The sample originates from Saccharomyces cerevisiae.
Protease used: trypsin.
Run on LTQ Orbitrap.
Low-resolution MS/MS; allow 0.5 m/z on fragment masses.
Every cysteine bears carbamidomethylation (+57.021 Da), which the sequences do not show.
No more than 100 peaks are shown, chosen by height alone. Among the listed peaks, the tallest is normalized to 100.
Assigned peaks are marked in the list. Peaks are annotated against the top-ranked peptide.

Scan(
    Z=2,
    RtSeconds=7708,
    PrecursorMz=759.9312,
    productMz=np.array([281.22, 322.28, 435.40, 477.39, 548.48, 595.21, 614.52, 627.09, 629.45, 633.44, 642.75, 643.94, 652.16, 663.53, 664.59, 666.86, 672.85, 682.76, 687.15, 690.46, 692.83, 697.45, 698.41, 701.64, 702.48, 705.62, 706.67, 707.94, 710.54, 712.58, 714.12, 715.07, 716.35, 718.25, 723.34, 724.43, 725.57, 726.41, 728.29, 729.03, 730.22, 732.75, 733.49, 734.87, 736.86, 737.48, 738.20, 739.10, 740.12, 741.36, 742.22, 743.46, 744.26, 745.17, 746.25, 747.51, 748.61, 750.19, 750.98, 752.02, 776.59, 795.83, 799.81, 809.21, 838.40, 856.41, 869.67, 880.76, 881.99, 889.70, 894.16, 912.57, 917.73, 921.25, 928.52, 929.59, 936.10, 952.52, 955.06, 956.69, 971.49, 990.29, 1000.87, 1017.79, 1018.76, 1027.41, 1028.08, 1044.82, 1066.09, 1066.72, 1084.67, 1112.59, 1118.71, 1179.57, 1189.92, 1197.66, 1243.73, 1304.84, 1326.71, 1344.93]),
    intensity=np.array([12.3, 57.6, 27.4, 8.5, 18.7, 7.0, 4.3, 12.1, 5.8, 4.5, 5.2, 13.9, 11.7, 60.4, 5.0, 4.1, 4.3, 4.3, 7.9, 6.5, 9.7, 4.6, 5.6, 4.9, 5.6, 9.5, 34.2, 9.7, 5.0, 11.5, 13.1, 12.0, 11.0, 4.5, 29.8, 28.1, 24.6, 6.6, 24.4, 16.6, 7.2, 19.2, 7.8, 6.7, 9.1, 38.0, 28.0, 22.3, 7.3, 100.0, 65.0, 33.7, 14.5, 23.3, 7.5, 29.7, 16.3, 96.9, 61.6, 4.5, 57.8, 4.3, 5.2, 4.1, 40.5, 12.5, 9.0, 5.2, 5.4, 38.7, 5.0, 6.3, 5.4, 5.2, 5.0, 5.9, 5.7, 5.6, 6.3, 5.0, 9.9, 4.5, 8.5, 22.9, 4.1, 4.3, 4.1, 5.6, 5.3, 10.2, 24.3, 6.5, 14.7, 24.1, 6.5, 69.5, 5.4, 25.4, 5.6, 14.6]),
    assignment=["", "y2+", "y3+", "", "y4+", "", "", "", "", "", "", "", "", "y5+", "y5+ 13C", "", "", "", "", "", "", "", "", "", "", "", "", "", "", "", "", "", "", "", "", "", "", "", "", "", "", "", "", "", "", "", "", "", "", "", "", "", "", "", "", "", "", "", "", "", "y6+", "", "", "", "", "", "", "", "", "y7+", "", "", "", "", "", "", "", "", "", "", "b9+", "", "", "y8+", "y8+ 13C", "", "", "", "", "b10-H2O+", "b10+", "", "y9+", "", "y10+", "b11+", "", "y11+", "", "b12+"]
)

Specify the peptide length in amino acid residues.
It has 13 residues.

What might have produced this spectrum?
TLDATQLIDLLFR
Probability correct: 99%

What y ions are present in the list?
y2, y3, y4, y5, y6, y7, y8, y9, y10 and y11.

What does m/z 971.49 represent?
m/z 971.49 represents b9+, namely the first 9 residues (TLDATQLID), charge 1+.